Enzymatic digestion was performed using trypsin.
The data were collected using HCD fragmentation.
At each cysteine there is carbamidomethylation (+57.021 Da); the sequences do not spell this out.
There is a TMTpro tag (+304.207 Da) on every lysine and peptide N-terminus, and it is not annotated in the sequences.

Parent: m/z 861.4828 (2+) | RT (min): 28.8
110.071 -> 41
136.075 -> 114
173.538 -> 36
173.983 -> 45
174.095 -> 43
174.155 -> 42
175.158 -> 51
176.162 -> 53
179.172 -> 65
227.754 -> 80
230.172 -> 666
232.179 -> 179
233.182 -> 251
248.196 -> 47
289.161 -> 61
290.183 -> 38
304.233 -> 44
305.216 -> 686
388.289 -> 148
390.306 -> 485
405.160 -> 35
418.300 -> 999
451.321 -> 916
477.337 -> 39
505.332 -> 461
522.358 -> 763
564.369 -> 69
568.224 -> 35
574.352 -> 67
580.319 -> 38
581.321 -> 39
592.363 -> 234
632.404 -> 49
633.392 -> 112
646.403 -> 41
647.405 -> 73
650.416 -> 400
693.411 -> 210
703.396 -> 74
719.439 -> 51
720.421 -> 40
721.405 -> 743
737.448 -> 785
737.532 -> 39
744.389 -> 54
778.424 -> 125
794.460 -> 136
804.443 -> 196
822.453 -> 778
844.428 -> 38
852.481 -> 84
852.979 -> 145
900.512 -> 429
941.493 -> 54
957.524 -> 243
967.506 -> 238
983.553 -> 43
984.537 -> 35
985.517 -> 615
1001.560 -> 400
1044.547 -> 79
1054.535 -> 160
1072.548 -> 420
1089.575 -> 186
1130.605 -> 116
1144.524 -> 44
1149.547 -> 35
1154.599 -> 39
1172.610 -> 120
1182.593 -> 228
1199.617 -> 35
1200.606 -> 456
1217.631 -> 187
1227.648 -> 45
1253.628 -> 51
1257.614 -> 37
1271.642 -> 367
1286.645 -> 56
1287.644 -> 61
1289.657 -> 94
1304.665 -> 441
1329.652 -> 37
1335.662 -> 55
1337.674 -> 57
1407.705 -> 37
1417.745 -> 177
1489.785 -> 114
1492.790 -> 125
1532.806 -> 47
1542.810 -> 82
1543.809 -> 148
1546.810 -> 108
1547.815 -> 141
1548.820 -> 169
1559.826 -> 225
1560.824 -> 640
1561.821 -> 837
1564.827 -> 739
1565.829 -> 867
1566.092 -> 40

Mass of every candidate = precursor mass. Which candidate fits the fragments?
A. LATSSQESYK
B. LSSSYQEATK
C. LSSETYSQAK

C, peptide LSSETYSQAK. How many b and y ions does each candidate match? 4 for A, 8 for B and 18 for C.

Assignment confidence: 0.99
Labelled peaks:
136.075,Y immonium
305.216,cleaved tag
390.306,a1
405.160,internal-SSET
418.300,b1
451.321,y1
477.337,a2
505.332,b2
522.358,y2
564.369,a3
574.352,b3-H2O
592.363,b3
632.404,y3-H2O
633.392,y3-NH3
650.416,y3
693.411,a4
703.396,b4-H2O
719.439,y4-H2O
720.421,y4-NH3
721.405,b4
737.448,y4
794.460,a5
804.443,b5-H2O
822.453,b5
852.481,p-H2O++
852.979,p-H2O++ iso1
900.512,y5
957.524,a6
967.506,b6-H2O
983.553,y6-H2O
984.537,y6-NH3
985.517,b6
1001.560,y6
1054.535,b7-H2O
1072.548,b7
1130.605,y7
1172.610,a8
1182.593,b8-H2O
1199.617,y8-H2O
1200.606,b8
1217.631,y8
1253.628,b9-H2O
1271.642,b9
1286.645,y9-H2O
1287.644,y9-NH3
1304.665,y9